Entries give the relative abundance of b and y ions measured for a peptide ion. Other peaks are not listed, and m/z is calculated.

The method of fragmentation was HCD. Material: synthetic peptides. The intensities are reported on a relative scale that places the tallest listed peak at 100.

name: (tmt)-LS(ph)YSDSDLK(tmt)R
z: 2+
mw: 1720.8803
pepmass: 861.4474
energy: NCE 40
MZ: [645.461, 175.119, 343.254, 847.520, 424.264, 532.377, 1212.642, 1049.579, 962.547]
I: [100, 72, 60, 47, 13, 12, 9, 5, 4]
annotation: ["y3", "y1", "b1", "y5", "y5++", "y2", "y8", "y7", "y6"]

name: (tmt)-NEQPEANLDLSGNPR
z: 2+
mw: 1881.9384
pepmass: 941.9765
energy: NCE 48
MZ: [344.213, 473.256, 272.172, 601.314, 175.119, 643.352, 443.236, 530.268, 827.410, 386.215, 898.447, 1012.490, 758.379, 871.463, 1056.543, 698.367]
I: [100, 74, 52, 41, 40, 32, 9, 7, 7, 4, 4, 4, 2, 2, 2, 1]
annotation: ["b1", "b2", "y2", "b3", "y1", "y6", "y4", "y5", "b5", "y3", "b6", "b7", "y7", "y8", "y10", "b4"]

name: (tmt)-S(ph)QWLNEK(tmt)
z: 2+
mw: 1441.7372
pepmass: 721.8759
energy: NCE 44
MZ: [376.276, 619.361, 505.318, 732.445, 397.169, 918.525, 711.306, 525.227, 1046.583]
I: [100, 62, 41, 37, 20, 12, 4, 2, 2]
annotation: ["y1", "y3", "y2", "y4", "b1", "y5", "b3", "b2", "y6"]

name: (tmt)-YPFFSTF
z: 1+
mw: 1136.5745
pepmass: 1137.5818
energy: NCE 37
MZ: [393.234, 637.355, 490.286, 784.423, 871.455, 267.134, 166.086, 745.356, 354.166]
I: [100, 28, 17, 12, 7, 6, 4, 4, 2]
annotation: ["b1", "b3", "b2", "b4", "b5", "y2", "y1", "y6", "y3"]

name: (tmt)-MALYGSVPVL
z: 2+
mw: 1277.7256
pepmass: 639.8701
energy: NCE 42
MZ: [545.332, 432.248, 765.417, 852.449, 708.395, 328.223, 361.211, 231.170, 951.517, 132.102]
I: [100, 77, 58, 57, 38, 35, 34, 31, 5, 3]
annotation: ["b3", "b2", "b5", "b6", "b4", "y3", "b1", "y2", "b7", "y1"]

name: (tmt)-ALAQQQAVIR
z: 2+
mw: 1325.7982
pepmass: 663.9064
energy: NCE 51
MZ: [485.328, 414.291, 301.207, 175.119, 613.387, 741.446, 288.203, 869.504, 458.309, 387.271, 714.426, 913.521, 842.484, 1026.605]
I: [100, 92, 87, 67, 57, 19, 10, 7, 6, 4, 4, 3, 2, 2]
annotation: ["b3", "b2", "b1", "y1", "b4", "b5", "y2", "b6", "y4", "y3", "y6", "y8", "y7", "y9"]

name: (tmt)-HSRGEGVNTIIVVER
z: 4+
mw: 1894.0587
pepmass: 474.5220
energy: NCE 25
MZ: [584.307, 615.382, 502.298, 640.849, 533.783, 403.230, 476.762, 697.391, 389.874, 175.119, 304.162, 308.195, 356.191, 251.653, 427.228, 531.309, 728.466]
I: [100, 73, 37, 33, 29, 18, 10, 10, 8, 6, 4, 4, 4, 3, 3, 3, 3]
annotation: ["b9++", "y5", "y4", "b10++", "b8++", "y3", "b7++", "b11++", "b9+++", "y1", "y2", "y5++", "b8+++", "y4++", "b6++", "b13+++", "y6"]

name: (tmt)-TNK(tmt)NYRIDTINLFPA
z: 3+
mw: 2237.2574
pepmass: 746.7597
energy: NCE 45
MZ: [187.108, 732.422, 896.510, 458.784, 331.218, 618.367, 782.946, 445.261, 540.316, 334.176, 401.763, 674.909, 839.488, 897.509, 916.562]
I: [100, 20, 9, 5, 4, 4, 4, 3, 3, 2, 2, 2, 2, 2, 1]
annotation: ["y2", "b8++", "b11++", "b4++", "b1", "b6++", "b9++", "b2", "b5++", "y3", "b3++", "b7++", "b10++", "y13++", "b4"]

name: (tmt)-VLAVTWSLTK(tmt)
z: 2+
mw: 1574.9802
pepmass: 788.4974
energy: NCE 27
MZ: [612.428, 329.239, 964.567, 513.360, 677.440, 442.323, 713.476, 376.276, 863.519, 477.323, 1134.672, 1247.756, 1063.635, 986.587, 590.407, 899.555, 624.382, 1200.719, 1099.671]
I: [100, 92, 83, 72, 71, 66, 62, 60, 52, 51, 49, 46, 42, 23, 20, 19, 18, 17, 6]
annotation: ["b4", "b1", "y6", "b3", "y4", "b2", "b5", "y1", "y5", "y2", "y8", "y9", "y7", "b7", "y3", "b6", "y9++", "b9", "b8"]